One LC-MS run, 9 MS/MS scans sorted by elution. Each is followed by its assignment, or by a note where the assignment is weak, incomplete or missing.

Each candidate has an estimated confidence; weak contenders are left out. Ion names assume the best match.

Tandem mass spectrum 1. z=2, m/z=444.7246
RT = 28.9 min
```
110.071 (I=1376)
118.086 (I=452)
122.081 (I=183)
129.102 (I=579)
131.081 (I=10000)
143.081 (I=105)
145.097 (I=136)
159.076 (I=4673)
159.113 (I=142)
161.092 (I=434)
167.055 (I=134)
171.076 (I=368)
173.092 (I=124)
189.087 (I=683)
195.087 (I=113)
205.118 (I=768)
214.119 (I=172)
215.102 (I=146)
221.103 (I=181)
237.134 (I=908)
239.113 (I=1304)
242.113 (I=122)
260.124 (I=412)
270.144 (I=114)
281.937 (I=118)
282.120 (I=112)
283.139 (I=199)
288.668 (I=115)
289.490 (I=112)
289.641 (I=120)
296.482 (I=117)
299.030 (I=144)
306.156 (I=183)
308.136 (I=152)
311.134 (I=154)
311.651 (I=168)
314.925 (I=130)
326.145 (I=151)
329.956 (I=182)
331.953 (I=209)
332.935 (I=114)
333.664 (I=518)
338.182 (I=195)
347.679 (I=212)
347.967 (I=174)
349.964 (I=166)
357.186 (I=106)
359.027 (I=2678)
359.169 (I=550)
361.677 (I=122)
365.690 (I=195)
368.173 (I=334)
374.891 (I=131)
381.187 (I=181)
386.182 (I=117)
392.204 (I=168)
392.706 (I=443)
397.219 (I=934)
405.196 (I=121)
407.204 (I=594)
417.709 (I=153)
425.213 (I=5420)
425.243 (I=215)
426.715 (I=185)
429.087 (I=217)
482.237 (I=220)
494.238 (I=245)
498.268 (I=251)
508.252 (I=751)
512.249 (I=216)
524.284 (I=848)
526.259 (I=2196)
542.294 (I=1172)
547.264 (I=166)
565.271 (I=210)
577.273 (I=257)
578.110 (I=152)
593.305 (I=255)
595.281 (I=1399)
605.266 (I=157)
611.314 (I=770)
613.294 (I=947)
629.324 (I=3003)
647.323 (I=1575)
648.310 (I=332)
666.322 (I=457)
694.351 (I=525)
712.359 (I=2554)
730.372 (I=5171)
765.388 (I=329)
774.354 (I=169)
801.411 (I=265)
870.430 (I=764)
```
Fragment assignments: {"110.071": "immonium H", "118.086": "y1", "131.081": "a2", "145.097": "internal AT-CO", "159.076": "b2", "161.092": "internal TS-CO", "171.076": "internal TS-H2O", "173.092": "internal AT", "189.087": "internal TS", "205.118": "y2", "221.103": "internal HT-H2O", "237.134": "internal VH", "239.113": "internal HT", "242.113": "b3-H2O", "260.124": "b3", "283.139": "b6-H2O++", "308.136": "internal HTS-H2O", "326.145": "internal HTS", "333.664": "b7-H2O++", "338.182": "internal VHT", "365.690": "y7++", "386.182": "b8++", "392.204": "y8-H2O++", "425.213": "y4-H2O", "524.284": "y5-H2O", "542.294": "y5", "565.271": "b6-H2O", "611.314": "y6-H2O", "629.324": "y6", "666.322": "b7-H2O", "712.359": "y7-H2O", "730.372": "y7", "801.411": "y8"}
Best hit: SATSVHTSV (0.95)
PTMs: none | Backbone bonds with an ion: 6 of 8 | Taxon: Homo sapiens | Order not shown by the fragments: V5-T7

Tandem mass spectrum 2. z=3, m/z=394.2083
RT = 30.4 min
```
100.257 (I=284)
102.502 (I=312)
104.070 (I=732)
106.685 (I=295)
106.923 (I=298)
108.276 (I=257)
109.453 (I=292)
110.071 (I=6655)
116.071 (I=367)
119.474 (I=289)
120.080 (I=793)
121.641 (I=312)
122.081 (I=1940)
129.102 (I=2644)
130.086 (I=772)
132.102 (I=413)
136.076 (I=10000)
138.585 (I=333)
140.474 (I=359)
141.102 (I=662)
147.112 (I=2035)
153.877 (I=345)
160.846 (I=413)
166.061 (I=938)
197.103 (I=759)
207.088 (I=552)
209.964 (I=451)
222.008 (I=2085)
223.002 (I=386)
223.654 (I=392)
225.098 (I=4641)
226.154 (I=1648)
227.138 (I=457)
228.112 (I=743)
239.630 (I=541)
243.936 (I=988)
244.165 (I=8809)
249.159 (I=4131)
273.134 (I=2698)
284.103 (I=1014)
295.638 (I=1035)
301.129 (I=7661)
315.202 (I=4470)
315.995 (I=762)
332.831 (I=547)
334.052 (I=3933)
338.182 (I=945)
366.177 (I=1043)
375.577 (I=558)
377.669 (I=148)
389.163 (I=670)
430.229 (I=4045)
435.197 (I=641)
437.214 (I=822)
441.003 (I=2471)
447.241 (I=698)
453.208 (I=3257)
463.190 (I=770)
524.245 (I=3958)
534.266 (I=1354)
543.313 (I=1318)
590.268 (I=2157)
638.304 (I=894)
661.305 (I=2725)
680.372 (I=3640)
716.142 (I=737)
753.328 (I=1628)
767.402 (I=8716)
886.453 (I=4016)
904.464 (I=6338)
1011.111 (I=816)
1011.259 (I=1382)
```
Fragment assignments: {"110.071": "immonium H", "129.102": "y1-H2O", "130.086": "y1-NH3", "136.076": "immonium Y", "147.112": "y1", "197.103": "internal HS-CO", "207.088": "internal HS-H2O", "225.098": "internal HS", "226.154": "y2-H2O", "227.138": "y2-NH3", "244.165": "y2", "249.159": "a2", "273.134": "internal YH-CO", "301.129": "internal YH", "315.202": "y3", "338.182": "internal SHI", "366.177": "internal HID", "430.229": "y4", "437.214": "internal HIDA", "453.208": "internal SHID", "534.266": "y9++", "543.313": "y5", "638.304": "b5", "680.372": "y6", "767.402": "y7", "886.453": "y8-H2O", "904.464": "y8"}
Best hit: IYHSHIDAPK (0.99)
PTMs: none | Backbone bonds with an ion: 9 of 9 | Taxon: Homo sapiens | Order not shown by the fragments: none

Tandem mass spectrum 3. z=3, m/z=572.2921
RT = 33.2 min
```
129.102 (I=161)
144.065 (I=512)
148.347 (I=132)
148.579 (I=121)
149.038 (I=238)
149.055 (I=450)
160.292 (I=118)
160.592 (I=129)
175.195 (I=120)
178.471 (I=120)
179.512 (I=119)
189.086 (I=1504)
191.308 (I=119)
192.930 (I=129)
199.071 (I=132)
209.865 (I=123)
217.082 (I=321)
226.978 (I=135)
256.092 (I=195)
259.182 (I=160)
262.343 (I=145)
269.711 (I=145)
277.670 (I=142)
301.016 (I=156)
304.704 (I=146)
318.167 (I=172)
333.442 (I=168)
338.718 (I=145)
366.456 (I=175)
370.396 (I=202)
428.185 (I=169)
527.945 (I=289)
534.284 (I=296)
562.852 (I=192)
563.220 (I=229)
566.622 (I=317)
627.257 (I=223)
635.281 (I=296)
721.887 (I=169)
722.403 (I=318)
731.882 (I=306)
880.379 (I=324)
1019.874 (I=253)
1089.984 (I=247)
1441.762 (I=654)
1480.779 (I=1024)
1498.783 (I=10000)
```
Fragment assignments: none made
Best hit: unknown

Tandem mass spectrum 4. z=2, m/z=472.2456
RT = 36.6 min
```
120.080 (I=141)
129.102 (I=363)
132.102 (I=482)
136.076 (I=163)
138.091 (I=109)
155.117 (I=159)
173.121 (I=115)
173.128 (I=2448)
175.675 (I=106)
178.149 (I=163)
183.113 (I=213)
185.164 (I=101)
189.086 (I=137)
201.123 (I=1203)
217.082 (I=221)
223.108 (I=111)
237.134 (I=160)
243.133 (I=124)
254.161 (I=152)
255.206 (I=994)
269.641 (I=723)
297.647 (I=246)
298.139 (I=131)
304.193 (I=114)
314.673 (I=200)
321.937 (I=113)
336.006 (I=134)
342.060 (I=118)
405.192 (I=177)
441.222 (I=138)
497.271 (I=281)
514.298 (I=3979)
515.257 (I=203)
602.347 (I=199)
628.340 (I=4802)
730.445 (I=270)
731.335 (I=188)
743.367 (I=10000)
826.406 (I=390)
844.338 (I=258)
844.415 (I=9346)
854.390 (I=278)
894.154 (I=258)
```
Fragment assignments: {"132.102": "y1", "173.128": "a2", "183.113": "b2-H2O", "189.086": "internal TD-CO", "201.123": "b2", "217.082": "internal TD", "243.133": "y2-H2O", "254.161": "internal PR", "298.139": "b3-H2O", "314.673": "y5++", "497.271": "y4-NH3", "514.298": "y4", "628.340": "y5", "743.367": "y6", "826.406": "y7-H2O", "844.415": "y7"}
Best hit: VTDNPREL (0.95)
PTMs: none | Backbone bonds with an ion: 5 of 7 | Taxon: Homo sapiens | Order not shown by the fragments: P5-E7

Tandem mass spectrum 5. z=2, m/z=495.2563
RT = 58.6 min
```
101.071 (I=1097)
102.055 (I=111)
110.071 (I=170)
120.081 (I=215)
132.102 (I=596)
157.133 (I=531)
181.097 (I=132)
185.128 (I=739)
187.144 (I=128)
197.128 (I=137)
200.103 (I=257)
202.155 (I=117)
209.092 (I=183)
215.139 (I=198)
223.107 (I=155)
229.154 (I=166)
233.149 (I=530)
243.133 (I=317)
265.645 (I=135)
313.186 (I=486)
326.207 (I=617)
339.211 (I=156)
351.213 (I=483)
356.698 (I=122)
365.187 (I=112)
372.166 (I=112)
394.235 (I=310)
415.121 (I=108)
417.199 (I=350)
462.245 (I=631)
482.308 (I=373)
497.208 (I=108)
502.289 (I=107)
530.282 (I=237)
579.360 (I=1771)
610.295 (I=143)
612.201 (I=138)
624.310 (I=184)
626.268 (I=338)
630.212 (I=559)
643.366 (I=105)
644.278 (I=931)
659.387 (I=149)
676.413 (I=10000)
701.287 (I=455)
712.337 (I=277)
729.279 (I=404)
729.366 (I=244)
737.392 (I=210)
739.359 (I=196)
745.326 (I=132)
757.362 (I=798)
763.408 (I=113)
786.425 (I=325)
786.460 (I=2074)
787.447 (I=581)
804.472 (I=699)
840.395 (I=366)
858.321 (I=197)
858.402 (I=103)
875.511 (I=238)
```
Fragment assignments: {"101.071": "immonium Q", "110.071": "immonium H", "120.081": "immonium F", "132.102": "y1", "215.139": "y2-H2O", "233.149": "y2", "372.166": "b3", "626.268": "b6-H2O", "644.278": "b6", "729.366": "a7", "737.392": "y7-H2O", "757.362": "b7", "840.395": "b8-H2O", "858.402": "b8"}
Best hit: FSHGSQLTL (0.85)
PTMs: none | Backbone bonds with an ion: 4 of 8 | Taxon: Homo sapiens | Order not shown by the fragments: F1-H3, G4-Q6

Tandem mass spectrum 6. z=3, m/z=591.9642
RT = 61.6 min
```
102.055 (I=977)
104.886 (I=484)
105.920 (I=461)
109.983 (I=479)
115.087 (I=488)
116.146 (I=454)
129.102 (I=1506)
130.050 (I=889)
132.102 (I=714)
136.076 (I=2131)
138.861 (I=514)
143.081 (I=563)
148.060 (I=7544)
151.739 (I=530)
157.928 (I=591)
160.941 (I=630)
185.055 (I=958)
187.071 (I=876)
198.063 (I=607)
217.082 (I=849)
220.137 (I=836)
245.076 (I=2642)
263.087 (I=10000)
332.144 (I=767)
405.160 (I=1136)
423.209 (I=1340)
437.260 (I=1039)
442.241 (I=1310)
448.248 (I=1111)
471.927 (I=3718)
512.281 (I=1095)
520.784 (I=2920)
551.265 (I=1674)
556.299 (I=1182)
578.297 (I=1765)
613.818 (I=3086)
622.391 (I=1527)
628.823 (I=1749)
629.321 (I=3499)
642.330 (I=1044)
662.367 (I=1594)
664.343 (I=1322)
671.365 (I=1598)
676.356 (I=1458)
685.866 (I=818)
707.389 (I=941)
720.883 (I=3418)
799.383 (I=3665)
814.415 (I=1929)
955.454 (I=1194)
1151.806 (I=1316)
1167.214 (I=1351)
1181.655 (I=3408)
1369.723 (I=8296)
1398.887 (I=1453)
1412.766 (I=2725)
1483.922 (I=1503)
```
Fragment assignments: {"102.055": "immonium E", "115.087": "internal AA-CO", "130.050": "y1-H2O", "143.081": "internal AA", "148.060": "y1", "187.071": "internal AD", "217.082": "internal DT", "245.076": "y2-H2O", "263.087": "y2", "405.160": "y4", "423.209": "b3", "520.784": "b8++", "551.265": "b4", "578.297": "b9++", "628.823": "b10++", "676.356": "b11-H2O++", "720.883": "b12++", "799.383": "b6", "1369.723": "b11"}
Best hit: REHQFTKIDTIAADE (0.99)
PTMs: none | Backbone bonds with an ion: 10 of 14 | Taxon: Homo sapiens | Order not shown by the fragments: R1-H3, F5-T6, K7-I8

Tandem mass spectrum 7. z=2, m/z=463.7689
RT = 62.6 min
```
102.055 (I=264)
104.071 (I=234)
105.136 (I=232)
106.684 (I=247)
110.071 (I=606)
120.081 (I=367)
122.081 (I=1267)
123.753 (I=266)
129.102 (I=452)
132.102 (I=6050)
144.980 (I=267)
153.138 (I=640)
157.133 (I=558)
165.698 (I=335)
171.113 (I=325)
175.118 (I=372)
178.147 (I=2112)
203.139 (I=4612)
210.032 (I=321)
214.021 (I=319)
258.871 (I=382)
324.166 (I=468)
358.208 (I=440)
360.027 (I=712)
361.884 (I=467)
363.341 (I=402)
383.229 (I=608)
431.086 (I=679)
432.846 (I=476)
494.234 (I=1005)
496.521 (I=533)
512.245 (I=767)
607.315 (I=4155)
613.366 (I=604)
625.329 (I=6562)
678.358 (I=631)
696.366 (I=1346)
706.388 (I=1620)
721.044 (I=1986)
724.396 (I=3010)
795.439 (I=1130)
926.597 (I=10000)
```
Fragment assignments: {"110.071": "immonium H", "132.102": "y1", "171.113": "internal VA", "203.139": "y2", "324.166": "b3", "494.234": "b5-H2O", "512.245": "b5", "607.315": "b6-H2O", "625.329": "b6", "706.388": "b7-H2O", "724.396": "b7", "795.439": "b8"}
Best hit: VSHSTLVAL (0.90)
PTMs: none | Backbone bonds with an ion: 5 of 8 | Taxon: Homo sapiens | Order not shown by the fragments: V1-H3, S4-T5

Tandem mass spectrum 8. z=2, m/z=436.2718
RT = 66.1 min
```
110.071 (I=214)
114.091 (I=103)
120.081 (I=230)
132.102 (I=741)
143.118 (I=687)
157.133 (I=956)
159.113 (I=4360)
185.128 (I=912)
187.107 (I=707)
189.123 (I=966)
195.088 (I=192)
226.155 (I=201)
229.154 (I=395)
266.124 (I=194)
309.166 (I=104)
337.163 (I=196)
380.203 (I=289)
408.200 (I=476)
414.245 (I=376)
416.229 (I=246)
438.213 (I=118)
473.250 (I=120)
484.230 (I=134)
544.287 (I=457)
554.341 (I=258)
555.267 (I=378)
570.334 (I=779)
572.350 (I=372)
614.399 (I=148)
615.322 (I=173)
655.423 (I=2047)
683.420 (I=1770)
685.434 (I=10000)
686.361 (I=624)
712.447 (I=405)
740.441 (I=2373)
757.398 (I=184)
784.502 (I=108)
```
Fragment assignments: {"114.091": "y1-H2O", "132.102": "y1", "159.113": "a2", "187.107": "b2", "189.123": "y2", "414.245": "b4", "570.334": "b6", "614.399": "y6", "655.423": "a7", "683.420": "b7", "685.434": "y7", "712.447": "a8", "740.441": "b8", "784.502": "y8"}
Best hit: SVARVGLGL (0.98)
PTMs: none | Backbone bonds with an ion: 7 of 8 | Taxon: Homo sapiens | Order not shown by the fragments: V5-G6

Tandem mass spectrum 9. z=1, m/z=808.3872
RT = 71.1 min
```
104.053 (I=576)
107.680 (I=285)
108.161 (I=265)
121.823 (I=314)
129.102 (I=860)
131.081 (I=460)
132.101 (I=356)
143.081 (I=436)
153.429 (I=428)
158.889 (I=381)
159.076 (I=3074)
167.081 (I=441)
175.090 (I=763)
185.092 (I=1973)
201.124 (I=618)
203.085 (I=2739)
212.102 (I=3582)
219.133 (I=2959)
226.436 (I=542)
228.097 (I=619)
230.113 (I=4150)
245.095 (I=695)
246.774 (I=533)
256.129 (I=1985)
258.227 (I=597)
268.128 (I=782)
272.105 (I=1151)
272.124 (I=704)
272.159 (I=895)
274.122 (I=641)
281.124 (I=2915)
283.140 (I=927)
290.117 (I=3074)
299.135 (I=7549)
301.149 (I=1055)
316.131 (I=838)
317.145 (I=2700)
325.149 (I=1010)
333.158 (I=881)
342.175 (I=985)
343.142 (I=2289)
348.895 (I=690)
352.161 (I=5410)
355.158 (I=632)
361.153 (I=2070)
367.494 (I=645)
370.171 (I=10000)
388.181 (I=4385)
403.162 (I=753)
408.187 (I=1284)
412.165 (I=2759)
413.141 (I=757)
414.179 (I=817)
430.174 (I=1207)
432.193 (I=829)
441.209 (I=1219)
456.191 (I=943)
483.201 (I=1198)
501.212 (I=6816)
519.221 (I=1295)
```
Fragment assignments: {"104.053": "immonium M", "131.081": "a2", "132.101": "y1", "143.081": "internal AA", "159.076": "b2", "175.090": "internal AM-CO", "201.124": "y2-H2O", "203.085": "internal AM", "219.133": "y2", "230.113": "b3", "272.105": "internal SAM-H2O", "272.159": "y3-H2O", "274.122": "internal AMA", "290.117": "internal SAM", "299.135": "b4-H2O", "301.149": "internal AASA", "317.145": "b4", "361.153": "internal ASAM", "370.171": "b5-H2O", "388.181": "b5", "501.212": "b6-H2O", "519.221": "b6"}
Best hit: SAASAMASL (0.95)
PTMs: none | Backbone bonds with an ion: 7 of 8 | Taxon: Homo sapiens | Order not shown by the fragments: S1-A2

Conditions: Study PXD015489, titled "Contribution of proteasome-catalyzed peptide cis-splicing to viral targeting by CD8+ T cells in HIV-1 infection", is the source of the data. Organism(s): Homo sapiens. Recorded for this sample: strain: CD4.221 HLA-C*03:03 transfectant; material: B cell line cells; treatment: HIV-1 NL4-3 infection; extract: HLA class I-bound peptides (W6/32 immunoprecipitation). Protease treatment was omitted before the peptides were measured. Spectra were acquired on Orbitrap Fusion Lumos.